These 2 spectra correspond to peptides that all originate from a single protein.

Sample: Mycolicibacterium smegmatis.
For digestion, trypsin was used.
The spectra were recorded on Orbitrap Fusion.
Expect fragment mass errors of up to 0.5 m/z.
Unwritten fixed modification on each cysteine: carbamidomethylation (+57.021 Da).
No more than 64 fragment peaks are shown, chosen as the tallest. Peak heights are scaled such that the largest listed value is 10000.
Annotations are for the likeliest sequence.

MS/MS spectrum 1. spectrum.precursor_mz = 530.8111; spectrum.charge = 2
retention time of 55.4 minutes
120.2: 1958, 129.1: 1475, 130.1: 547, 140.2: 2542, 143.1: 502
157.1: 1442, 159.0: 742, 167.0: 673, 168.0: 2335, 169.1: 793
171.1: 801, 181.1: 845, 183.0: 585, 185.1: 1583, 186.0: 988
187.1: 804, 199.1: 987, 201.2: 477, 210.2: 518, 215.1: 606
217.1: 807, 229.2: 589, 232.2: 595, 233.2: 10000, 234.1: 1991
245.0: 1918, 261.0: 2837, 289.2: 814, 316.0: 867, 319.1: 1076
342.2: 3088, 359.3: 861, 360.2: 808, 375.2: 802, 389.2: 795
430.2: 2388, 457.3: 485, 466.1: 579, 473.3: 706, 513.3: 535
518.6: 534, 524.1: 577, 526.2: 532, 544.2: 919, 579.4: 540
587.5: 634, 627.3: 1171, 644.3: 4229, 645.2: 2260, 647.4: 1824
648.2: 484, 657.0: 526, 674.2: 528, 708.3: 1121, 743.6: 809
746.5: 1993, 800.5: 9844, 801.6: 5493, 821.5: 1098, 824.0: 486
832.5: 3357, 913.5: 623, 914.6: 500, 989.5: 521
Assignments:
ion	m/z
y1-18	157.1
a2	233.2
y2-17	245.0
b2	261.0
y3-17	342.2
y3	359.3
a4	389.2
y4	430.2
y9(2+)	457.3
y6-17	627.3
y6	644.3
y6+i	645.2
y7	743.6
y8	800.5
y8+i	801.6
y9	913.5
Best match: FIGVLTAPSR (99%)

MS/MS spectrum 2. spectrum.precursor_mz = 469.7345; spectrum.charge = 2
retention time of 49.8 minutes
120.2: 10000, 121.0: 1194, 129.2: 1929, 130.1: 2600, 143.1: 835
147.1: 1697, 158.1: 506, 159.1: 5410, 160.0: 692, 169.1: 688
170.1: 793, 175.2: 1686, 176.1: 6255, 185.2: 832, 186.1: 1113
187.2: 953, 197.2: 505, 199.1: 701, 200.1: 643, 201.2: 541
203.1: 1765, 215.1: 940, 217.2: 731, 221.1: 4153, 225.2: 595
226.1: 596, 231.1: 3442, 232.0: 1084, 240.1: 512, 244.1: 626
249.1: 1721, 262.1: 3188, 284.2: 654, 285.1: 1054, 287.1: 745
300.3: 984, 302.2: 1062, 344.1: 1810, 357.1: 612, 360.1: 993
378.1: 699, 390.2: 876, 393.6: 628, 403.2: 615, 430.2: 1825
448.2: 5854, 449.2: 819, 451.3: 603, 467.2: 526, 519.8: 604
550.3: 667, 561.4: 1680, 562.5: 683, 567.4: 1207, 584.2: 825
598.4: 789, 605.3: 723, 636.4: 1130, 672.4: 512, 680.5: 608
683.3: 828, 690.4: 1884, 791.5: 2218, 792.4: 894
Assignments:
ion	m/z
y1-17	130.1
y1	147.1
imm W	159.1
a2	221.1
b2-18	231.1
y2-18	244.1
b2	249.1
y2	262.1
b3-18	360.1
b3	378.1
y3-18	430.2
y3	448.2
y3+i	449.2
y4	561.4
y4+i	562.5
y5-18	672.4
y5	690.4
y6	791.5
Best match: FTEIWDK (99%)

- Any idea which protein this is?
  MaoC-like dehydratase (MSMEI_5782, I7FLM5).

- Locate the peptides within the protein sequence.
  FTEIWDK (110-116), FIGVLTAPSR (263-272).

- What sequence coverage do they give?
  17/286 residues (6%).